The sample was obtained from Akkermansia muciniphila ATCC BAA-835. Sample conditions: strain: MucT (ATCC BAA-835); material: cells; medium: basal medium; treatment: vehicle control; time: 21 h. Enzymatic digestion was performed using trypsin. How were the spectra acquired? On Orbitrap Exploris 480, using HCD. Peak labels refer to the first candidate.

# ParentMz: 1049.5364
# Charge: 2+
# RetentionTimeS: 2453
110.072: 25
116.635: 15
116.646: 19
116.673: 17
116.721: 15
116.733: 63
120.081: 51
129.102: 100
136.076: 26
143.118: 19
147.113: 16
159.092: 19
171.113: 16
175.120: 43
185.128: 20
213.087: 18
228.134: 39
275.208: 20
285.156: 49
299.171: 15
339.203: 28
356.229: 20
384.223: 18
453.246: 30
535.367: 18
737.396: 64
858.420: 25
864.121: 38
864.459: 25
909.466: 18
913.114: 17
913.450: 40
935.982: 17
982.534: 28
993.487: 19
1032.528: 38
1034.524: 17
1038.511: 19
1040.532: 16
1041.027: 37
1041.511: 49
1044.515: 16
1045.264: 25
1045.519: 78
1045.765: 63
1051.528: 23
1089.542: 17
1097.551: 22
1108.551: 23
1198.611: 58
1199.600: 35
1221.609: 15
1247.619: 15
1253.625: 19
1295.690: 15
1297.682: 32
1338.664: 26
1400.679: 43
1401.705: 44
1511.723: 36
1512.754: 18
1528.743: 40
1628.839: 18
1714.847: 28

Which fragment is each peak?
147.113: y1, 275.208: y2, 535.367: y4, 982.534: y8, 1097.551: y9, 1198.611: y10, 1297.682: y11, 1400.679: y12, 1528.743: y13, 1714.847: y15, 935.982: y17 2+, 228.134: b2, 285.156: b3, 384.223: b4, 129.102: y1-H2O, 1511.723: y13-NH3, 453.246: b5-H2O, 356.229: a4, 1040.532: parent-H2O 2+, 1041.027: parent-NH3 2+, 120.081: Imm-F

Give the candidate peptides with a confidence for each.
LNGVSVQCVTDNAFDFLKK
Confidence: 99%
Close rivals: none in contention

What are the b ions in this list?
b2, b3 and b4.

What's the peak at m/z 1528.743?
The peak at m/z 1528.743 is assigned to y13, which represents the last 13 residues (QCVTDNAFDFLKK), charge 1+.

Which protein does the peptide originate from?
Putative SAM-dependent methyltransferase (Amuc_1821, B2UN28), residues 258 to 276.

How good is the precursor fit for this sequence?
The expected m/z is 1049.5355, making the error +0.8 ppm.